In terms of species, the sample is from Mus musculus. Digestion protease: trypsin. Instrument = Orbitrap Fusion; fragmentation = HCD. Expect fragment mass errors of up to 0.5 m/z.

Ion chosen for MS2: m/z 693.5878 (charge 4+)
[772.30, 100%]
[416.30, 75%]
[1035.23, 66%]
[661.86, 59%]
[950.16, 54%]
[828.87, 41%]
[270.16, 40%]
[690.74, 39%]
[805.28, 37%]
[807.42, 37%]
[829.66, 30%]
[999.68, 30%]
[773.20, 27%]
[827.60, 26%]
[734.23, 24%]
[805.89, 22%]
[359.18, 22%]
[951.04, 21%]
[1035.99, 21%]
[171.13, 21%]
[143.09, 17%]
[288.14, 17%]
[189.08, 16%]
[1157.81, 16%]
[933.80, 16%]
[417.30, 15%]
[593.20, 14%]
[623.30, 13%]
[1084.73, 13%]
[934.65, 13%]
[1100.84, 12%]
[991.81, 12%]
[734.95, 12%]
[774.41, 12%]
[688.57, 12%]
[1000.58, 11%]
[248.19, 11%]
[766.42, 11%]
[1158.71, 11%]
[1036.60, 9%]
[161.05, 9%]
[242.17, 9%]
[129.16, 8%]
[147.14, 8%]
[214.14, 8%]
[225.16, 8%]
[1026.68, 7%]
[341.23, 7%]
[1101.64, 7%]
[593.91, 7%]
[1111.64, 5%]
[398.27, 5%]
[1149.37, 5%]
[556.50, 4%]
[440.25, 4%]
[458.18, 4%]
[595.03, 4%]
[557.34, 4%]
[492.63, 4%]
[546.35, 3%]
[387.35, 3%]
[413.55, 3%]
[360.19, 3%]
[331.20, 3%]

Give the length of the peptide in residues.
It has 26 residues.

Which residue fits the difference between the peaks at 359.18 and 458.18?
They sit 99.00 apart, and that matches valine (V) (residue mass 99.07).

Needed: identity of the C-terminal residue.
Lysine, symbol K.

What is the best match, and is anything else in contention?
STVAVNMSDLGSQPREDREPADPATK, probability 99%

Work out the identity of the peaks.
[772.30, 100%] b(15)^2 or y(21)^3
[416.30, 75%] y(4)
[1035.23, 66%] y(19)^2
[661.86, 59%] n/a
[950.16, 54%] n/a
[828.87, 41%] y(23)^3
[270.16, 40%] b(3)-18
[690.74, 39%] y(19)^3
[805.28, 37%] n/a
[807.42, 37%] n/a
[829.66, 30%] n/a
[999.68, 30%] n/a
[773.20, 27%] n/a
[827.60, 26%] n/a
[734.23, 24%] y(20)^3
[805.89, 22%] y(14)^2
[359.18, 22%] b(4)
[951.04, 21%] n/a
[1035.99, 21%] n/a
[171.13, 21%] n/a
[143.09, 17%] n/a
[288.14, 17%] b(3)
[189.08, 16%] b(2)
[1157.81, 16%] y(21)^2
[933.80, 16%] y(17)^2
[417.30, 15%] y(4)+i
[593.20, 14%] n/a
[623.30, 13%] y(17)^3
[1084.73, 13%] n/a
[934.65, 13%] n/a
[1100.84, 12%] y(20)^2
[991.81, 12%] y(18)^2
[734.95, 12%] n/a
[774.41, 12%] n/a
[688.57, 12%] n/a
[1000.58, 11%] n/a
[248.19, 11%] y(2)
[766.42, 11%] n/a
[1158.71, 11%] n/a
[1036.60, 9%] n/a
[161.05, 9%] a(2)
[242.17, 9%] n/a
[129.16, 8%] y(1)-18
[147.14, 8%] y(1)
[214.14, 8%] n/a
[225.16, 8%] n/a
[1026.68, 7%] n/a
[341.23, 7%] n/a
[1101.64, 7%] n/a
[593.91, 7%] n/a
[1111.64, 5%] n/a
[398.27, 5%] y(4)-18
[1149.37, 5%] n/a
[556.50, 4%] n/a
[440.25, 4%] b(5)-18
[458.18, 4%] b(5)
[595.03, 4%] n/a
[557.34, 4%] n/a
[492.63, 4%] n/a
[546.35, 3%] n/a
[387.35, 3%] n/a
[413.55, 3%] n/a
[360.19, 3%] b(4)+i
[331.20, 3%] a(4)

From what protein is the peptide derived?
Inositol 1,4,5-trisphosphate-gated calcium channel ITPR3 (Itpr3, P70227), residues 1802 to 1827.

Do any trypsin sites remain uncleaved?
Missed cleavage count: 2; located after R15 and R18.

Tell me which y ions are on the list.
y1, y2, y4, y14, y17, y18, y19, y20, y21 and y23.